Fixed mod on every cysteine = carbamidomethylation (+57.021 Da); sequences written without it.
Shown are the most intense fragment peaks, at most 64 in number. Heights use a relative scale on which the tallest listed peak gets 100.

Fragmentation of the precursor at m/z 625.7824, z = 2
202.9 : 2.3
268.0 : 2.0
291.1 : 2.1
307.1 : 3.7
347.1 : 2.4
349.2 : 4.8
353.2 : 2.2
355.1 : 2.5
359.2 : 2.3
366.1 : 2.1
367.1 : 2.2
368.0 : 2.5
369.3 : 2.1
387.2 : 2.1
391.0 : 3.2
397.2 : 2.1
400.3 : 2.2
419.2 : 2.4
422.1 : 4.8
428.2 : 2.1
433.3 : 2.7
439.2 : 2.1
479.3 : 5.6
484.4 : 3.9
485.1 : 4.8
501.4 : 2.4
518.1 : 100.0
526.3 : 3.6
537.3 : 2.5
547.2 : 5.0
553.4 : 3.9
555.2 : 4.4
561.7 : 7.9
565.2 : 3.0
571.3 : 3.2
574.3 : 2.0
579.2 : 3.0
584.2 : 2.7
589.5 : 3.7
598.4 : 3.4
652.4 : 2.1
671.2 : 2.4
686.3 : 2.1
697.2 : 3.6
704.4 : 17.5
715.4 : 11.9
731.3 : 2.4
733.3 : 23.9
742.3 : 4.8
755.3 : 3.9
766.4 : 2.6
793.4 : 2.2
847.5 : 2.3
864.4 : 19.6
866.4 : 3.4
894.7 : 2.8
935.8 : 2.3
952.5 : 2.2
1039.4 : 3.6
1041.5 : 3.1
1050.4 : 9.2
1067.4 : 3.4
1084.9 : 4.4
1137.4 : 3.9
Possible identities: {"LSDACSVPNCK": "99%"}
PTMs: only the fixed ones
Precursor error: +5.7 ppm
Explained intensity: 56%
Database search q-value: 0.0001
What each peak is: [(307.1, "y2+"), (359.2, "a4+"), (387.2, "b4+"), (518.1, "y4+"), (547.2, "b5+"), (686.3, "y6-H2O+"), (704.4, "y6+"), (715.4, "b7-H2O+"), (733.3, "b7+"), (864.4, "y7+"), (1050.4, "y9+"), (1137.4, "y10+")]

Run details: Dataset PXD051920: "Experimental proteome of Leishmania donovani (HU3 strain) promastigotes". The origin of the sample is Leishmania donovani. Sample conditions: strain: HU3; material: promastigote cells; time: mid-logarithmic growth phase; medium: RPMI with 10% fetal bovine serum and hemin. Protein digestion was performed with trypsin. Instrument = LTQ Orbitrap Velos. Fragment tolerance: 0.5 m/z.